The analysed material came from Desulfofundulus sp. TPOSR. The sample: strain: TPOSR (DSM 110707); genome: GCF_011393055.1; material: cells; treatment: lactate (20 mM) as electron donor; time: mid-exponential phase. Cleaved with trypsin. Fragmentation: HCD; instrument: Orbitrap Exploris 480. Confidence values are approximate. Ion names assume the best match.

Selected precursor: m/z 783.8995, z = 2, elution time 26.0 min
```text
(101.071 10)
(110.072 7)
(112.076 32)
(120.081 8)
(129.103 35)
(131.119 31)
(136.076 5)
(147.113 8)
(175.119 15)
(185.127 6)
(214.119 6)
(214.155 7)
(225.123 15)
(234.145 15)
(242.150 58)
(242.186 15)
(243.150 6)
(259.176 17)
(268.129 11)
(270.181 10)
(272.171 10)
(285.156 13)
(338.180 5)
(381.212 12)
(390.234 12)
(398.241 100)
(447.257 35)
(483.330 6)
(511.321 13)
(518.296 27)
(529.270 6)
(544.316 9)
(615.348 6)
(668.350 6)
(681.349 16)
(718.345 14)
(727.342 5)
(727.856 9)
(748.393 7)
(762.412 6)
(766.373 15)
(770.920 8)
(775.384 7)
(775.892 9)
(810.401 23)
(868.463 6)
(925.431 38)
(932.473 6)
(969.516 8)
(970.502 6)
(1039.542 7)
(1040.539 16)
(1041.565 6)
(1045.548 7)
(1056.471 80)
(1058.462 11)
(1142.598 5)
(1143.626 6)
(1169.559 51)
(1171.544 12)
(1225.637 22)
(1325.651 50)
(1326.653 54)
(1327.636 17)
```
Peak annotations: y1 +K 147.113, y2 +S 234.145, y4 +GV 390.234, y5 +G 447.257, y6 +A 518.296, y7 +Y 681.349, y8 +E 810.401, y9 +D 925.431, y10 +M 1056.471, y11 +I 1169.559, y12 +K(fo) 1325.651, y13^2 +Q 727.342, b2 +LQ 242.150, b3 +K(fo) 398.241, b4 +I 511.321, y1-H2O 129.103, y13-H2O^2 718.345, b2-NH3 225.123, b3-NH3 381.212, a2 214.155, a4 483.330, precursor-NH3^2 775.384, int(GGV) 214.119, int(K(fo)I-CO) 242.186, int(K(fo)I) 270.181, int(QK(fo)) 285.156, imm. Q 101.071, imm. Y 136.076, precursor-NH3^2 M+1 775.892, y12 M+1 1326.653
Best hit: LQK(fo)IMDEYAGGVSK
Confidence: 90%
Next best: none
Modified residues: formylation on K3
Elemental formula: C68H111N17O23S
Share of listed intensity explained: 68%
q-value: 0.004
Order taken from the database: G11-V12